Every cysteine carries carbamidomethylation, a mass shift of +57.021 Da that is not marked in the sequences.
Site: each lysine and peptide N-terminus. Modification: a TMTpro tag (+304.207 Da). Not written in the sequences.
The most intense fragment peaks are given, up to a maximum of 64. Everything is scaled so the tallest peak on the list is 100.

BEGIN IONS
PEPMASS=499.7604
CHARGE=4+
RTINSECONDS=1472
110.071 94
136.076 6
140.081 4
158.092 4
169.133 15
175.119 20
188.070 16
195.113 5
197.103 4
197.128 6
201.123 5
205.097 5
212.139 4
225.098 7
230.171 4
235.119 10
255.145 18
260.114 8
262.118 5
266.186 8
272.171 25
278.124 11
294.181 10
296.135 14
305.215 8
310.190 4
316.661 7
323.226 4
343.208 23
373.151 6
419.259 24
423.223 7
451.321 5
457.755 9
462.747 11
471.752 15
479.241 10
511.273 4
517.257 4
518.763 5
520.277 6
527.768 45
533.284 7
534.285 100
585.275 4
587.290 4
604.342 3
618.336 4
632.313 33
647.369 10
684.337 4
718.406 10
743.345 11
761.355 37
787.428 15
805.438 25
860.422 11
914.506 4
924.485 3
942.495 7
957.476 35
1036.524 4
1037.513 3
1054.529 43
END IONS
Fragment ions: immonium H (110.071) | immonium Y (136.076) | y(1)-NH3 (158.092) | int(PV-CO) (169.133) | y(1) (175.119) | int(PP) (195.113) | int(SH-CO) (197.103) | int(PV) (197.128) | int(SH) (225.098) | int(HP) (235.119) | y(2)-NH3 (255.145) | y(2) (272.171) | int(ASH-H2O) (278.124) | int(PPV) (294.181) | int(ASH) (296.135) | tag ion (305.215) | y(6) 2+ (316.661) | y(3) (343.208) | b(1) (419.259) | int(PPVE) (423.223) | b(6)-H2O 2+ (462.747) | b(6) 2+ (471.752) | y(9) 2+ (479.241) | b(7)-H2O 2+ (511.273) | b(2)-NH3 (517.257) | y(10)-H2O 2+ (518.763) | b(7) 2+ (520.277) | y(10) 2+ (527.768) | b(2) (534.285) | y(11)-H2O 2+ (587.290) | b(9) 2+ (618.336) | y(6) (632.313) | b(3) (647.369) | b(4) (718.406) | y(7)-H2O (743.345) | y(7) (761.355) | b(5)-H2O (787.428) | b(5) (805.438) | y(8) (860.422) | a(6) (914.506) | b(6)-H2O (924.485) | b(6) (942.495) | y(9) (957.476) | y(10)-H2O (1036.524) | y(10)-NH3 (1037.513) | y(10) (1054.529)
Peptide candidates:
- NDIASHPPVEGS[Dehydrated]YAPR (confidence 85%)
Calculated mass: 1995.0135 Da | Precursor mass error: -0.5 ppm | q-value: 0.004 | Protein's organism: Homo sapiens | Precursor neutral mass: 1995.012 Da | Order not fixed by the main ion series: G11-Y13

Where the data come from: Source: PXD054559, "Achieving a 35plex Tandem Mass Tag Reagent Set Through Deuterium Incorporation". The analysed material came from Homo sapiens. Recorded for this sample: material: cells. Digestion: trypsin. Precursors were fragmented using HCD.